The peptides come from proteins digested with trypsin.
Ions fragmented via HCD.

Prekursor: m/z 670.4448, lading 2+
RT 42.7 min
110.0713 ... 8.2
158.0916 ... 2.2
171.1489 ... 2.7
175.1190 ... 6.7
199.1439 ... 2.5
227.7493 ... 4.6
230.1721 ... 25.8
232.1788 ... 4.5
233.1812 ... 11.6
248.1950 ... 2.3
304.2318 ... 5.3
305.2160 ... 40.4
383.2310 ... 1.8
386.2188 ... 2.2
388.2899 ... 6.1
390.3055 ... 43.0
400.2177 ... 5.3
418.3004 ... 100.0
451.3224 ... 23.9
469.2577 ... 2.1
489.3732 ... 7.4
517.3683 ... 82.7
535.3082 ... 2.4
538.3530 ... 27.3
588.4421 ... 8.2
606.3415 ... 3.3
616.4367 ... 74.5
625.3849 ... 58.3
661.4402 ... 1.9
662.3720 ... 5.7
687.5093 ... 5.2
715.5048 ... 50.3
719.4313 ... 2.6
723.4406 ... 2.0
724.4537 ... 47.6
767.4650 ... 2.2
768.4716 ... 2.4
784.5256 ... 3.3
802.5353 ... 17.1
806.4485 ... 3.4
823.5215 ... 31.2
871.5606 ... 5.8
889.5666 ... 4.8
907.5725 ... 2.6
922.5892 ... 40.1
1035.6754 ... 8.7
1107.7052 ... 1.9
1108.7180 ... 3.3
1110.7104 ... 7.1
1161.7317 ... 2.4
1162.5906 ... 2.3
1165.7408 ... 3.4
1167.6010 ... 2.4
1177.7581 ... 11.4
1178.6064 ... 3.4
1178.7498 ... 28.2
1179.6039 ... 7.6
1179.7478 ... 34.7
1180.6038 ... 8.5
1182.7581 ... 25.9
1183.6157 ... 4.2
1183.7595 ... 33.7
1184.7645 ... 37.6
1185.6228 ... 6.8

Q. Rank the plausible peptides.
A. (tmtpro)-IVVVSSK(tmtpro)
Estimated confidence: confident, 99%
Lower-ranked matches: nothing close

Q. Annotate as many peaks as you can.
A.
* 418.3004 = b1
* 517.3683 = b2
* 616.4367 = b3
* 625.3849 = y3
* 715.5048 = b4
* 724.4537 = y4
* 390.3055 = a1
* 305.2160 = whole tag
* 922.5892 = y6
* 823.5215 = y5
* 538.3530 = y2
* 451.3224 = y1
* 802.5353 = b5
* 588.4421 = a3
* 489.3732 = a2
* 871.5606 = b6-H2O
* 687.5093 = a4
* 889.5666 = b6
* 784.5256 = b5-H2O
* 171.1489 = VV-CO internal
* 199.1439 = VV internal
* 661.4402 = parent-H2O^2

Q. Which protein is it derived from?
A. Retinol dehydrogenase 14 (RDH14, Q9HBH5), residues 187 to 193.

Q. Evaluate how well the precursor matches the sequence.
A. The m/z should be 670.4439 in theory, so the error is +1.4 ppm.

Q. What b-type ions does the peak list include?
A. b1, b2, b3, b4, b5 and b6.

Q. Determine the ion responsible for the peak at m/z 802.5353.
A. Ion b5 is the peak at m/z 802.5353: the first 5 residues (IVVVS), charge 1+.